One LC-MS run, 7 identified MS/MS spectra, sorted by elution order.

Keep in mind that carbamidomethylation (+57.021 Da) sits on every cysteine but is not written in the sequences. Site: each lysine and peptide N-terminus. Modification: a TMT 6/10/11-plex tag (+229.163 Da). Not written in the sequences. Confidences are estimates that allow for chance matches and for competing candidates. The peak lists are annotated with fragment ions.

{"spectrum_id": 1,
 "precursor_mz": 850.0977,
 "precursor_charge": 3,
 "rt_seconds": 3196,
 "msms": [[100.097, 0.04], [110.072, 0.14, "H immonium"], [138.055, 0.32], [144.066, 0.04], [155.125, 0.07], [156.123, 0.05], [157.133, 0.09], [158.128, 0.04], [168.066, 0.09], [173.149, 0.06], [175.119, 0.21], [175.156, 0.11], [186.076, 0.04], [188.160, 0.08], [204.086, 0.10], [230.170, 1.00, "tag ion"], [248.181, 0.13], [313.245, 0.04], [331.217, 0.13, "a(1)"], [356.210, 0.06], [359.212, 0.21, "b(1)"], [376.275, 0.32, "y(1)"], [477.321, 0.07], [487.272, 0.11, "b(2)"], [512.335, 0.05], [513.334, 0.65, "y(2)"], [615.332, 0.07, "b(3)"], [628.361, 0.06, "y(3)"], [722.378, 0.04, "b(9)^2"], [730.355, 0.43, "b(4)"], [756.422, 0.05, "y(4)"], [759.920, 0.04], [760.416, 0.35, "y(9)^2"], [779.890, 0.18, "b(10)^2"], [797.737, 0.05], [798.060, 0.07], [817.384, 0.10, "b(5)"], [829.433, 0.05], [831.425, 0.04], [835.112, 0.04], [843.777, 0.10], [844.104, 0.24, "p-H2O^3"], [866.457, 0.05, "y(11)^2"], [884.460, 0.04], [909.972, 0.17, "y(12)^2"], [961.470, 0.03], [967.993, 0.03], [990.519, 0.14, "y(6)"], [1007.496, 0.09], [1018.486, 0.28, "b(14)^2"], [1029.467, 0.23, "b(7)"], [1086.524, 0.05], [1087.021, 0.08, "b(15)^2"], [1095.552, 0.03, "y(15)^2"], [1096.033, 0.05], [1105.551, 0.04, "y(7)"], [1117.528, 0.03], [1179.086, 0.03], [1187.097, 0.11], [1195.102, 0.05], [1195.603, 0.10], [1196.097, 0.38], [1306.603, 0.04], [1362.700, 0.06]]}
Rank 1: EQQDSPDGKDSFQDHK (almost certain)

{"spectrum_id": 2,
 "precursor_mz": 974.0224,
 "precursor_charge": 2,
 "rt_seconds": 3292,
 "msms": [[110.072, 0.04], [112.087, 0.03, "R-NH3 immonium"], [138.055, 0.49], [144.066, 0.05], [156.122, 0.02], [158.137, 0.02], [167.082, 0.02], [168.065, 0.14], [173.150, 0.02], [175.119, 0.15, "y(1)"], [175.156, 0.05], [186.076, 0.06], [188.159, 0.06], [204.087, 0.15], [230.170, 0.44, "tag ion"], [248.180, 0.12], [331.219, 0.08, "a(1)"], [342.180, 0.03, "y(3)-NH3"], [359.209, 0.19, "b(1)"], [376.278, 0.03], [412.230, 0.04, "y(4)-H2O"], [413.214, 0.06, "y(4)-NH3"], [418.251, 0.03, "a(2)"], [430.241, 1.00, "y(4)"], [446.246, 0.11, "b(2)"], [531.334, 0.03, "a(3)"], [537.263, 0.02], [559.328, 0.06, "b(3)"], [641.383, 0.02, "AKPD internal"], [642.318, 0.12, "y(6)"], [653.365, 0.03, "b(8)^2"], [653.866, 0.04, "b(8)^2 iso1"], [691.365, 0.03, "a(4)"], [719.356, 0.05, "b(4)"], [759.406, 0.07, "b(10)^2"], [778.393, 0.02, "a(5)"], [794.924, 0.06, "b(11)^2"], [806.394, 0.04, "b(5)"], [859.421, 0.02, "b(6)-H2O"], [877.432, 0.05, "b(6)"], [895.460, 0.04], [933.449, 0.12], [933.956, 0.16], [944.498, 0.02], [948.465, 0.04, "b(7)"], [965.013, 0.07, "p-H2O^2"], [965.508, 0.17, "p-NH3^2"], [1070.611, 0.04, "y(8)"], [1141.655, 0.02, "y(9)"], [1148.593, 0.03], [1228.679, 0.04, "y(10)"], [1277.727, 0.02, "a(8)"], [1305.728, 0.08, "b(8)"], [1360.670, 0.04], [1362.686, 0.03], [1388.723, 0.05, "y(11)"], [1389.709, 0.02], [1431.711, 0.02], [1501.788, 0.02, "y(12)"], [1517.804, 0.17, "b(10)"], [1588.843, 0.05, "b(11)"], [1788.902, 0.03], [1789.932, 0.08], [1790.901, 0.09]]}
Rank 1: ESLCSAAKPDAPSR (almost certain)

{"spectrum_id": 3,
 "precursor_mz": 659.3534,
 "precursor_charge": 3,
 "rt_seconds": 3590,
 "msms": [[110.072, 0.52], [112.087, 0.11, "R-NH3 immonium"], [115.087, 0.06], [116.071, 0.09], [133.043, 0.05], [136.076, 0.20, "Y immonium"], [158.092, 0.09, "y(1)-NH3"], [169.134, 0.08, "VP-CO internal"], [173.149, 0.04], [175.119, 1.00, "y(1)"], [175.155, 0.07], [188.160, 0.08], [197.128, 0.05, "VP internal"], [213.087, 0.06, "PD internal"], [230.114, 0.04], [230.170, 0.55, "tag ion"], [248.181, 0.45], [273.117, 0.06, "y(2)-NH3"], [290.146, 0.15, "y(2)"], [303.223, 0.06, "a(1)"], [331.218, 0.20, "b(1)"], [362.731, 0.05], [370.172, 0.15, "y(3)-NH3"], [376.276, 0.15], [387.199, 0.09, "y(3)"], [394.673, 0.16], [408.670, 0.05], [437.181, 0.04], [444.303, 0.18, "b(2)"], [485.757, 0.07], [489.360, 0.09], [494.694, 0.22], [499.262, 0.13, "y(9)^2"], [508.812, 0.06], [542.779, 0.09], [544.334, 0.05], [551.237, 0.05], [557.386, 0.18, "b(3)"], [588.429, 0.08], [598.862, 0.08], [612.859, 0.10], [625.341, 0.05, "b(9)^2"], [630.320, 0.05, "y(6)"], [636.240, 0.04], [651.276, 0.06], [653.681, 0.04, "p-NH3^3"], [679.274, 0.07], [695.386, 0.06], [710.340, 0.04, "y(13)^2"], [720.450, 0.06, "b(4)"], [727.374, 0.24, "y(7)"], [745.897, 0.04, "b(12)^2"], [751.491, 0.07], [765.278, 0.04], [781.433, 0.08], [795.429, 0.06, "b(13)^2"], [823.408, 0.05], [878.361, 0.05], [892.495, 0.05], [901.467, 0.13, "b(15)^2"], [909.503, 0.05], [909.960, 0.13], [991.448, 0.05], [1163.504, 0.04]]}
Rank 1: TIIYGSDNRPSGVPDR (almost certain)
Probably mixed in: ECCHGDLLECADDR (3+, m/z 660.28): 636.240 is y(5), 679.274 is b(3), 765.278 is y(6), 878.361 is y(7), 991.448 is y(8), 1163.504 is y(10)

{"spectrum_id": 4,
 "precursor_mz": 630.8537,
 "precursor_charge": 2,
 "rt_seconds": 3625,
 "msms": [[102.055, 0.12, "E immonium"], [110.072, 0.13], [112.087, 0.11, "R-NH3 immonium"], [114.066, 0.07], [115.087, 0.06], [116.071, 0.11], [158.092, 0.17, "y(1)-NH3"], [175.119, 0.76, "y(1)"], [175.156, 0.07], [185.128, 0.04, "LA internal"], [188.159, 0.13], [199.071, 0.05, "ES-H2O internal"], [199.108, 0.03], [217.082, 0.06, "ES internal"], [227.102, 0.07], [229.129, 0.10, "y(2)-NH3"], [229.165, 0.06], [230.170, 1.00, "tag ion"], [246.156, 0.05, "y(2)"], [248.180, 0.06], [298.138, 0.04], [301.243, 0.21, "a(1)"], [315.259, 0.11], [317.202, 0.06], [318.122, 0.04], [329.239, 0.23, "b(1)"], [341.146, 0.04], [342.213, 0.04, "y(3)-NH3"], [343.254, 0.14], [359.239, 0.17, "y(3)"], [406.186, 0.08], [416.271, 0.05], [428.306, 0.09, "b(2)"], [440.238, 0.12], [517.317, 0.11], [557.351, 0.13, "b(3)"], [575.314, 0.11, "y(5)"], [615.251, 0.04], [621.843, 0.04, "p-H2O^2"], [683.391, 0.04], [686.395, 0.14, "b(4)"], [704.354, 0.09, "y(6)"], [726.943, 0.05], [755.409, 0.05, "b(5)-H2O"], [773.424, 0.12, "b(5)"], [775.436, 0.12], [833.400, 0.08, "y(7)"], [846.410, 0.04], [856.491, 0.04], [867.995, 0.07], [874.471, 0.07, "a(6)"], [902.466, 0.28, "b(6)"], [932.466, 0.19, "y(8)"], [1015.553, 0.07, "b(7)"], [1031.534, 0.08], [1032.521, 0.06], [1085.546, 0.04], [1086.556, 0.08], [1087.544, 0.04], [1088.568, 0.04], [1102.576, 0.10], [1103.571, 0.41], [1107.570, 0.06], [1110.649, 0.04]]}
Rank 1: VVEESELAR (almost certain)

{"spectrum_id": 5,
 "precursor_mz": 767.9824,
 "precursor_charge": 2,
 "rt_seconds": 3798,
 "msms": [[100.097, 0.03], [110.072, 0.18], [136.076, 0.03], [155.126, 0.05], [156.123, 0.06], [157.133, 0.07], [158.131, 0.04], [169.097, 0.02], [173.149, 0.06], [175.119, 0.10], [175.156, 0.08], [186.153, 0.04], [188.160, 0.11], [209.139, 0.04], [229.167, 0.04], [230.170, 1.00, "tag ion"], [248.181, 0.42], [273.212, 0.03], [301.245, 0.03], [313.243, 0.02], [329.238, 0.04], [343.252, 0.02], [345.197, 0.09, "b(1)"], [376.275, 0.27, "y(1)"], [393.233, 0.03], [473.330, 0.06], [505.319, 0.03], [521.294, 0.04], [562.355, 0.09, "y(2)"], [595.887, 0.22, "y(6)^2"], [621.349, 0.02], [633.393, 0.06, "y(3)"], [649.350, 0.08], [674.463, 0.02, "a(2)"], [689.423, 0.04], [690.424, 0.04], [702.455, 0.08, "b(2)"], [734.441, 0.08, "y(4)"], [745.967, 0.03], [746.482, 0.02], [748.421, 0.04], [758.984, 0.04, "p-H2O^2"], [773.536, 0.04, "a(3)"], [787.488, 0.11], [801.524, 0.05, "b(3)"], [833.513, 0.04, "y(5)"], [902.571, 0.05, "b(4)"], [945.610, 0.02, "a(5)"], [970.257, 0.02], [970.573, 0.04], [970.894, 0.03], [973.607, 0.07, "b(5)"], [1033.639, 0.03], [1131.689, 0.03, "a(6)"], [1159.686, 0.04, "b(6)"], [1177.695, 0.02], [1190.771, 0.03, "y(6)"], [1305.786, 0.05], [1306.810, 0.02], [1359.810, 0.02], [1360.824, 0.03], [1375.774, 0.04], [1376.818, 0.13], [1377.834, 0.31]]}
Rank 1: DKVTAWK (almost certain)

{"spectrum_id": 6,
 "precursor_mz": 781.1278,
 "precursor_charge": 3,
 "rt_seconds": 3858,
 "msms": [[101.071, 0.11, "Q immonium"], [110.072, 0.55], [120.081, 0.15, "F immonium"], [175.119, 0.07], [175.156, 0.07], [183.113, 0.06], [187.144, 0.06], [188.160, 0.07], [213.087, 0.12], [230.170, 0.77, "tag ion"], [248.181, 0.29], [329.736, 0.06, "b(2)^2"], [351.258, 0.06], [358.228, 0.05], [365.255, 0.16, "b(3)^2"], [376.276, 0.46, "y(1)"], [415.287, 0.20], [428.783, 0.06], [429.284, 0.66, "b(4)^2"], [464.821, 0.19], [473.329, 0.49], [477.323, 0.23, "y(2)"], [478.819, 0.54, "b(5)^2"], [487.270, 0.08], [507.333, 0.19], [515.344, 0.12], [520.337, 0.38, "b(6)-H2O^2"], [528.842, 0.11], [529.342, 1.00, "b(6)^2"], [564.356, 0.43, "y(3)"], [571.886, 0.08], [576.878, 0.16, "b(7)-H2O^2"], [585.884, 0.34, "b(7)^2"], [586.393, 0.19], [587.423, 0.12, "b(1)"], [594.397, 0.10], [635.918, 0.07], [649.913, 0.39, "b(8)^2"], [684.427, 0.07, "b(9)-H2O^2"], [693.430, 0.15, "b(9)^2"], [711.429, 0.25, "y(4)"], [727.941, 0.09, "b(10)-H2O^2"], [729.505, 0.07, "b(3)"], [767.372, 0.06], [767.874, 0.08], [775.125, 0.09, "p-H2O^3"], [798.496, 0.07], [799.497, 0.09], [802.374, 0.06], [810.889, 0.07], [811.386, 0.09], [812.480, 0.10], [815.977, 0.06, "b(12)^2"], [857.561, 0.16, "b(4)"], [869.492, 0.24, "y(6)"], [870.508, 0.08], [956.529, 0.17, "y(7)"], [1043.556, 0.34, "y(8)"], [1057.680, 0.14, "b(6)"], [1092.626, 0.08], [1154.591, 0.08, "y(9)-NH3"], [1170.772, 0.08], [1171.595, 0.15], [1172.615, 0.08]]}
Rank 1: KAAQVTIQSSGTFSTK (almost certain)

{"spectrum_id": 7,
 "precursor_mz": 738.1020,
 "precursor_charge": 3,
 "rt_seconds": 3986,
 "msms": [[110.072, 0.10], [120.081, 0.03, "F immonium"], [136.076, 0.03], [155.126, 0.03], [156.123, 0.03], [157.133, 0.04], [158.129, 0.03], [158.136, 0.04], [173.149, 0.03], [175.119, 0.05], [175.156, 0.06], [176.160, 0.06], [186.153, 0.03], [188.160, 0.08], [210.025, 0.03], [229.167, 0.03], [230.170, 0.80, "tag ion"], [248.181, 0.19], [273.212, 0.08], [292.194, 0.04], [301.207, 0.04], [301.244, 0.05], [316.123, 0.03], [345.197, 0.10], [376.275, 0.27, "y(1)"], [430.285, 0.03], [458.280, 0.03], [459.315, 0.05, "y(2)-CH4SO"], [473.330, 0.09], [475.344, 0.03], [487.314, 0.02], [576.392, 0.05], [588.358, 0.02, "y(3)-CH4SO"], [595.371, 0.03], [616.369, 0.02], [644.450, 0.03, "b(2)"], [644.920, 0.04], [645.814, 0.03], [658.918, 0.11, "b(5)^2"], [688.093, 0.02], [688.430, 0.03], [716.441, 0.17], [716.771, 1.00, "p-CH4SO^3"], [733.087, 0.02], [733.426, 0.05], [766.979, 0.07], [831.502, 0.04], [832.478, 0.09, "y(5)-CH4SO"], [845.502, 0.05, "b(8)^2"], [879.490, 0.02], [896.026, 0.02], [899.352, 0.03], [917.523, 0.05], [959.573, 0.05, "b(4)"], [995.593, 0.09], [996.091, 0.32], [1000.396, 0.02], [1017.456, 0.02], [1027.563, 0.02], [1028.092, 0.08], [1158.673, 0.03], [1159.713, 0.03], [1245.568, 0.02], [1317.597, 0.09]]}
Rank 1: GKWEKPFEM[Oxidation]K (highly likely)

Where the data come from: Biological source: Bos taurus. Recorded for this sample: material: serum. Digestion protease: trypsin. Data were collected on Q Exactive.